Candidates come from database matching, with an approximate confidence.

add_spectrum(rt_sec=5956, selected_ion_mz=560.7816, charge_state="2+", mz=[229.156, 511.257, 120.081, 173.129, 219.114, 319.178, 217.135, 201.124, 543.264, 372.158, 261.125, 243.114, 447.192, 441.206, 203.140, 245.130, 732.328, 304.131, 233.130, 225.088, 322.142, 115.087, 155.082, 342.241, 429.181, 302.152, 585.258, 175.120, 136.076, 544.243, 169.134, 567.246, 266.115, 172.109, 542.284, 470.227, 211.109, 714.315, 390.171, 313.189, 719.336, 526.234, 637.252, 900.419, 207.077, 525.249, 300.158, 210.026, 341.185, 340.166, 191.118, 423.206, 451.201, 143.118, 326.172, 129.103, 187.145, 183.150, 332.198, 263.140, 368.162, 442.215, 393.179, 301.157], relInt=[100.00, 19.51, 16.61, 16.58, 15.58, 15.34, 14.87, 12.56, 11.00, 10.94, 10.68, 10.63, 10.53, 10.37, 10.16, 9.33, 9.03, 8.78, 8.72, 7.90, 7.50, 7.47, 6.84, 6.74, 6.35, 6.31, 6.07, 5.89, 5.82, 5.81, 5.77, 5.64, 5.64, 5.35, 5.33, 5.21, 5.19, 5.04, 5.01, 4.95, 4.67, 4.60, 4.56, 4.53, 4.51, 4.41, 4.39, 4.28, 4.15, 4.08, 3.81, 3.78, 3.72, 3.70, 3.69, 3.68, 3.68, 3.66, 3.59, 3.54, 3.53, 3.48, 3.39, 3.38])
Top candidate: SGPVEDFVSLA
Probability correct: 0.90
Mass error: +3.4 ppm
Matched intensity: 13%
From protein: Basement membrane-specific heparan sulfate proteoglycan core protein (HSPG2, P98160)
Residues: 3973-3983
Precursor neutral mass: 1119.549 Da
Ions assigned: 120.081: immonium F, 203.140: y2, 313.189: a4, 341.185: b4, 470.227: b5, 567.246: b6-H2O, 585.258: b6, 714.315: b7-H2O, 732.328: b7, 900.419: b9-H2O

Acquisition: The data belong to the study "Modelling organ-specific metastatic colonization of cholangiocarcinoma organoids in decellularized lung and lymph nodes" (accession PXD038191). Source organism: Homo sapiens. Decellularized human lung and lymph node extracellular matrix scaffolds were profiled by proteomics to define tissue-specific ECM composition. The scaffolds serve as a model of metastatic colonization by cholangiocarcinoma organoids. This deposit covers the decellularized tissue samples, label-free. Experimental condition: material: decellularized lung tissue. Protein cleavage by trypsin. These are HCD spectra acquired on Orbitrap Fusion Lumos.